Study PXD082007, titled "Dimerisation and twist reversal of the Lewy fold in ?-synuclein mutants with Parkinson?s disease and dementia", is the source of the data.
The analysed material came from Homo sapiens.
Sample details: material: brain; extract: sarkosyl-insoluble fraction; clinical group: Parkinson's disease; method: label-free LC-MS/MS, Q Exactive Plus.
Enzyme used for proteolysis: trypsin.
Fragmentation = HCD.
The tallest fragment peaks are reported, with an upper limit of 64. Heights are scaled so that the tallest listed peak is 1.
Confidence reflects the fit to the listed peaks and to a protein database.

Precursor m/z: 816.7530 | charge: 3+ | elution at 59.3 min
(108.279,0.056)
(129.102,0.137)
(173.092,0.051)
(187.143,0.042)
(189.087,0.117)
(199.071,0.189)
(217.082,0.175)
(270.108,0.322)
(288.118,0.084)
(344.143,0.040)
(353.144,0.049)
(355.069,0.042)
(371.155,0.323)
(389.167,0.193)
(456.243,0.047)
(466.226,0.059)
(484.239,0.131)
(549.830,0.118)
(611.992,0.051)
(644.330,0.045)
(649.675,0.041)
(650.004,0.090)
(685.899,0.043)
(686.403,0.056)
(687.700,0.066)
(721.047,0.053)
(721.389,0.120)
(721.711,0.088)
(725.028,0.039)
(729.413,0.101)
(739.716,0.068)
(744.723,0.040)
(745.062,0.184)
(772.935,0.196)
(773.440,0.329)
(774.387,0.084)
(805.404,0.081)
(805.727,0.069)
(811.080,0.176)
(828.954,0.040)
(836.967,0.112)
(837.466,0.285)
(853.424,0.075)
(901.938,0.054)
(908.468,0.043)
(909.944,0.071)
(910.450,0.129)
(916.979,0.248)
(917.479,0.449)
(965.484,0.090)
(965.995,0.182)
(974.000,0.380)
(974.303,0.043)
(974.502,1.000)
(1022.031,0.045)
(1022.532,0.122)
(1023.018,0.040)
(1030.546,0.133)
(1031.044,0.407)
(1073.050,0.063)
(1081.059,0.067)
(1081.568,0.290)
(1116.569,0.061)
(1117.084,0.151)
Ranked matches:
1. DTATLNC(+57.02)QSSGSKPAARLTWRK - 0.90
Explained intensity: 50%
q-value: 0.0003
Protein match: Cell adhesion molecule 3 (CADM3, Q8N126)
Protein's organism: Homo sapiens
Precursor neutral mass: 2447.237 Da
Fragment ions:
(108.279,0.056) = ?
(129.102,0.137) = y1-H2O+
(173.092,0.051) = ?
(187.143,0.042) = ?
(189.087,0.117) = a2+
(199.071,0.189) = b2-H2O+
(217.082,0.175) = b2+
(270.108,0.322) = b3-H2O+
(288.118,0.084) = b3+
(344.143,0.040) = ?
(353.144,0.049) = ?
(355.069,0.042) = ?
(371.155,0.323) = b4-H2O+
(389.167,0.193) = b4+
(456.243,0.047) = ?
(466.226,0.059) = ?
(484.239,0.131) = b5-H2O+
(549.830,0.118) = y9++
(611.992,0.051) = ?
(644.330,0.045) = ?
(649.675,0.041) = ?
(650.004,0.090) = ?
(685.899,0.043) = y12++
(686.403,0.056) = y5-NH3+
(687.700,0.066) = ?
(721.047,0.053) = y19+++
(721.389,0.120) = ?
(721.711,0.088) = ?
(725.028,0.039) = ?
(729.413,0.101) = y13++
(739.716,0.068) = ?
(744.723,0.040) = y20+++
(745.062,0.184) = ?
(772.935,0.196) = y14++
(773.440,0.329) = y14++ iso1
(774.387,0.084) = ?
(805.404,0.081) = ?
(805.727,0.069) = ?
(811.080,0.176) = p-NH3+++
(828.954,0.040) = ?
(836.967,0.112) = y15++
(837.466,0.285) = ?
(853.424,0.075) = ?
(901.938,0.054) = ?
(908.468,0.043) = y16-NH3++
(909.944,0.071) = ?
(910.450,0.129) = ?
(916.979,0.248) = y16++
(917.479,0.449) = y16++ iso1
(965.484,0.090) = y17-NH3++
(965.995,0.182) = ?
(974.000,0.380) = y17++
(974.303,0.043) = ?
(974.502,1.000) = ?
(1022.031,0.045) = y18-NH3++
(1022.532,0.122) = ?
(1023.018,0.040) = ?
(1030.546,0.133) = y18++
(1031.044,0.407) = ?
(1073.050,0.063) = ?
(1081.059,0.067) = y19++
(1081.568,0.290) = ?
(1116.569,0.061) = y20++
(1117.084,0.151) = ?